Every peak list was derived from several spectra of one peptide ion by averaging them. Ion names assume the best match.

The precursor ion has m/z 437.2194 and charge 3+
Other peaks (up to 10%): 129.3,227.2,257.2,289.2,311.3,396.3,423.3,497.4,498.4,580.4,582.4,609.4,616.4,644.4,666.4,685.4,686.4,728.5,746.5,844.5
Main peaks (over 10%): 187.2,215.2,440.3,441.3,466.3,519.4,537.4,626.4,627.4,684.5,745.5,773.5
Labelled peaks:
b4	440.3
y5	537.4
y4	466.3
b5	626.4
a6	745.5
y6	684.5
b4 isotope	441.3
b5 isotope	627.4
b6	773.5
y2-NH3	215.2
y5-H2O	519.4
y6 isotope	685.4
b3	311.3
a1	129.3
y6-H2O	666.4
b7	844.5
b5-NH3	609.4
Assignment: RGPEWFASFGR - firm
Formula: C61H84N18O15 | Calculated mass: 1308.6364 Da | Matched intensity: 87% | Backbone bonds with an ion: 5 of 10 | Order taken from the database: R1-P3, S8-R11

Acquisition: Derived from Zea mays. Fragmentation type: HCD. Fragment m/z values are accurate only to about 0.5.